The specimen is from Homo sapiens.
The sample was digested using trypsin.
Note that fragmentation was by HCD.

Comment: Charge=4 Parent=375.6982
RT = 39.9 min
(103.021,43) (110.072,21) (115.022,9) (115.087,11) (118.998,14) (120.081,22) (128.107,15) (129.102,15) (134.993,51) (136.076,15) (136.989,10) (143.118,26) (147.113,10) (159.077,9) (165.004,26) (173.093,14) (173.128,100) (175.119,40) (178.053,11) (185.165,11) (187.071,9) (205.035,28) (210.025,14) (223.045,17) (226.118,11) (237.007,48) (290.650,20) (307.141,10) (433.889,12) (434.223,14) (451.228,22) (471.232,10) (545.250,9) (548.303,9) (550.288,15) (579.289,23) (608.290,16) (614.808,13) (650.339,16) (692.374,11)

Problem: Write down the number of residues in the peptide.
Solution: The peptide has 12 residues.

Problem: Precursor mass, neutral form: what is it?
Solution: It comes to 1498.764 Da, via (m/z − 1.00728) × 4.

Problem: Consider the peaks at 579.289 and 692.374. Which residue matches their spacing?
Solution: Gap of 113.085 observed, consistent with residue mass 113.084 for leucine or isoleucine (L/I).

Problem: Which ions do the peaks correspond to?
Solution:
  173.128 a2
  175.119 y1
  579.289 y4
  451.228 y3
  120.081 imm. F
  110.072 imm. H
  650.339 y10^2+
  550.288 y8^2+
  434.223 y10^3+ 13C
  614.808 y9^2+
  433.889 y10^3+
  692.374 y5
  226.118 y3^2+
  471.232 int AENR

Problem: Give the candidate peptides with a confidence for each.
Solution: SIAENRHLQFER, 99%

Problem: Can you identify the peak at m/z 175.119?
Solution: mz=175.119; ion=y1; description=the last residue (R), charge 1+